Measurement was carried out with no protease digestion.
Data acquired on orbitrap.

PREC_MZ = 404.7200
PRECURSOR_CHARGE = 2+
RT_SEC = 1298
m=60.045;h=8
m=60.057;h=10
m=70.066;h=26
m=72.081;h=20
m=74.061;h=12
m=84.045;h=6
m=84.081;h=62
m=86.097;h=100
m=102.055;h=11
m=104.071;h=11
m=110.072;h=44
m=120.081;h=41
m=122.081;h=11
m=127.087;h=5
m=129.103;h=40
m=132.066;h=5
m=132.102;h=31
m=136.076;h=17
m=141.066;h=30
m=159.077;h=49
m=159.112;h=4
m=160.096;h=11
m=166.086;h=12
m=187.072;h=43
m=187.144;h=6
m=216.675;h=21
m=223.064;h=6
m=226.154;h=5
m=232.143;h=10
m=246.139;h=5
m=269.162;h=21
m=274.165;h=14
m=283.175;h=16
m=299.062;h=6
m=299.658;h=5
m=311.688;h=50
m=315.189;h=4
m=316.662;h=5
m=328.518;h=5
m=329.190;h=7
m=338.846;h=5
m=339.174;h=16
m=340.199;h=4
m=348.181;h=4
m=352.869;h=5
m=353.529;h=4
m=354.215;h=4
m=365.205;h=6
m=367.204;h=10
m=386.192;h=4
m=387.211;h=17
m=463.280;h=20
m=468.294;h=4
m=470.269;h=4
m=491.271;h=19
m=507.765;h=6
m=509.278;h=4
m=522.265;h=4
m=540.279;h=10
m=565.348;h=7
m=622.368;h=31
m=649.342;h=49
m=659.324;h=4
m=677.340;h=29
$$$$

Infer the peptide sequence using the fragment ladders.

Precursor m/z = 404.7200, charge = 2+, neutral mass = 807.425 Da.

y ladder from the C-terminus, baseline water + proton = 19.018:
y1 132.102: +113.084 = L/I
y2 269.162: +137.060 = H
y3 340.199: +71.037 = A
y4 468.294: +128.095 = K
y5 565.348: +97.054 = P
y6 622.368: +57.020 = G
Gap between the last y ion and the whole peptide (MH+): 186.06 = a mass that would fit W, or A + D, or E + G

Start at 1.007 (a proton) and follow the b series from the N-terminus:
b? 187.072: +186.065 = a mass that would fit W, or A + D, or E + G
b? 540.279: +353.207 = a stretch of undetermined residues
b? 677.340: +137.061 = H
Between the last b ion and the whole peptide (MH+ - H2O): 113.08 = L/I

The steps fix <186.065>GPKAHL, where a mass stands for residues that they leave open. Each L may be isoleucine.

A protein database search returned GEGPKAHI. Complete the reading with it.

- GE: calculated 186.064, observed 186.065
Its calculated mass is 807.424 Da, and the precursor gives 807.425.

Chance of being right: 0.99
Marked peaks:
132.102  y1
269.162  y2
340.199  y3
468.294  y4
565.348  y5
283.175  y5++
622.368  y6
311.688  y6++
187.072  b2
540.279  b6
677.340  b7
339.174  b7++
367.204  y7-H2O++
522.265  b6-H2O
659.324  b7-H2O
159.077  a2
649.342  a7
226.154  int. PK
354.215  int. GPKA
70.066  immonium P
84.045  immonium E-H2O
84.081  immonium K-NH3
86.097  immonium L/I
102.055  immonium E
110.072  immonium H